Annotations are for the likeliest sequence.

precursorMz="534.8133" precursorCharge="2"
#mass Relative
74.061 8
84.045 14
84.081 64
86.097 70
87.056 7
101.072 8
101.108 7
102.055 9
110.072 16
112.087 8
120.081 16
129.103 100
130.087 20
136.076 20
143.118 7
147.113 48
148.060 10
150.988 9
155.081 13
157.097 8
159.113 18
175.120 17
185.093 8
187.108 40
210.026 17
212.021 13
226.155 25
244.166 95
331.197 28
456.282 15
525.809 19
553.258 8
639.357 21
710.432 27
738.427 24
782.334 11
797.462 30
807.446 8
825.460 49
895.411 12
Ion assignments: 147.113 (y1), 244.166 (y2), 331.197 (y3), 639.357 (b6), 738.427 (b7), 825.460 (b8), 129.103 (y1-H2O), 130.087 (y1-NH3), 226.155 (y2-H2O), 807.446 (b8-H2O), 710.432 (a7), 797.462 (a8), 525.809 (precursor-H2O 2+), 157.097 (int(GV)), 159.113 (int(VS-CO)), 185.093 (int(SP)), 187.108 (int(VS)), 84.081 (imm(K-NH3)), 86.097 (imm(L/I)), 87.056 (imm(N)), 101.108 (imm(K)), 112.087 (imm(R-NH3))
Possible peptides:
1. [Formyl]-IRGINGVSPK (very weak, 30%)
Measured neutral mass: 1067.612 Da

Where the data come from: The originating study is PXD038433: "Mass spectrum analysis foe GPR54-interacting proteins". The analysed material came from Mus musculus. The study asks how the GPCR Gpr54, activated by kisspeptin-10 (Kp-10), controls Src kinase activity in osteoclasts. Gpr54 was immunoprecipitated from RAW264.7 macrophage lysates with or without 20 minutes of Kp-10 treatment, and co-precipitated proteins, especially phosphatases, were identified by label-free mass spectrometry. Anti-Gpr54 co-IP from RAW264.7 whole-cell lysates; on-bead urea/DTT/iodoacetamide, trypsin digestion; nanoLC C18 (15 cm MagicC18) 100 min acetonitrile gradient; Q Exactive data-dependent top-10 MS/MS; Proteome Discoverer label-free search. Recorded for this sample: strain: RAW264.7; material: macrophage cell line whole-cell lysate; time: 20 minutes; extract: anti-Gpr54 immunoprecipitation, on-bead tryptic digest. Protease: trypsin. Setup: Q Exactive, HCD.